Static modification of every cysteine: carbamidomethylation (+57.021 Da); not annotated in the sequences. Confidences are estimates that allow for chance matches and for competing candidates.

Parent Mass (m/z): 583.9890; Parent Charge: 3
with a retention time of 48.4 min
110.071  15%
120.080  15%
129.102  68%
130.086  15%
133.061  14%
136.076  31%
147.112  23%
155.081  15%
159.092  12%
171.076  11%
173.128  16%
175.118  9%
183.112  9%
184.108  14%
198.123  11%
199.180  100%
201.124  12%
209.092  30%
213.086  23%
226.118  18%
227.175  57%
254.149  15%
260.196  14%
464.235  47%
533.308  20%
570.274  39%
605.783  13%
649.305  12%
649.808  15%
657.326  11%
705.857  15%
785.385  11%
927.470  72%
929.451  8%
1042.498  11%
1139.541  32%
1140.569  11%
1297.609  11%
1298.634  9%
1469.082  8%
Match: LLIISAPDPSNRYYK, 0.99
Calculated mass: 1748.9461 Da; Mass error: -0.5 ppm; Explained intensity: 68%; Bonds covered: 7 of 14; Organism: Homo sapiens; Residues whose order the peaks leave open: S5-A6, P9-Y14
Fragment annotation:
m/z 147.112: y1
m/z 927.470: y7
m/z 464.235: y7++
m/z 1042.498: y8
m/z 1139.541: y9
m/z 570.274: y9++
m/z 1297.609: y11
m/z 649.305: y11++
m/z 705.857: y12++
m/z 227.175: b2
m/z 129.102: y1-H2O
m/z 130.086: y1-NH3
m/z 199.180: a2
m/z 173.128: int(IS-CO)
m/z 183.112: int(IS-H2O)
m/z 201.124: int(IS)
m/z 213.086: int(PD)
m/z 136.076: Y immonium
m/z 649.808: y11++ isotope

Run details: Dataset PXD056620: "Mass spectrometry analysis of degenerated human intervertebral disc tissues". Material from Homo sapiens was analysed. Conditions of this sample: material: intervertebral disc; clinical group: degenerative disc disease. Digest: trypsin. The spectra come from Q Exactive HF, and fragmentation was by HCD.